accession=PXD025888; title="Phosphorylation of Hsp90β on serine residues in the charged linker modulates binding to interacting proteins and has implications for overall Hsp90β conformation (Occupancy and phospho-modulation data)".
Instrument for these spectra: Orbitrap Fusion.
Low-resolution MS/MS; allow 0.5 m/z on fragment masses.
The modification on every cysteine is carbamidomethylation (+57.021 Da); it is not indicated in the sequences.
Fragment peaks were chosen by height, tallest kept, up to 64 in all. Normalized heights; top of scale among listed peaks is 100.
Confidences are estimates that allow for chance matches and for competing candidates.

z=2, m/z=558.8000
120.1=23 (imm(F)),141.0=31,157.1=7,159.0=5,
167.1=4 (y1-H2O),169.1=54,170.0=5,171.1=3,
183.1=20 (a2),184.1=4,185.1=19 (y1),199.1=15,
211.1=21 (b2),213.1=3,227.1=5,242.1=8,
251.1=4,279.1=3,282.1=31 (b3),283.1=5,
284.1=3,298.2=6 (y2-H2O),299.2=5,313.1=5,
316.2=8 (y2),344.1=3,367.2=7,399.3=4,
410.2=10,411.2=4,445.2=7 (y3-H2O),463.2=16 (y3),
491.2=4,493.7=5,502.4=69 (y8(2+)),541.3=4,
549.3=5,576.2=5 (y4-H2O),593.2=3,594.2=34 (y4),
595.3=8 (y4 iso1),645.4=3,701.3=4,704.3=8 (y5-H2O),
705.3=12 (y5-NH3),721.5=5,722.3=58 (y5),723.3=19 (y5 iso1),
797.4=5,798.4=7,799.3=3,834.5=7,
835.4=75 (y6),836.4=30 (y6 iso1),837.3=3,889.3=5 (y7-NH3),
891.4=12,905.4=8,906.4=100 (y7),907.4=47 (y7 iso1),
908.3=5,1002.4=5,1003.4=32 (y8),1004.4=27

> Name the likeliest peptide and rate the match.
{"LPALQMFMR[Label:13C(6)15N(4)]": "secure"}

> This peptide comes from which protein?
55 kDa erythrocyte membrane protein (MPP1, Q00013), residues 156 to 164.

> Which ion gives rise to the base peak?
The peak at m/z 906.4 comes from y7, that is, the last 7 residues (ALQMFMR), charge 1+.

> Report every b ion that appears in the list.
b2 and b3.

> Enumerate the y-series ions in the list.
y1, y2, y3, y4, y5, y6, y7 and y8.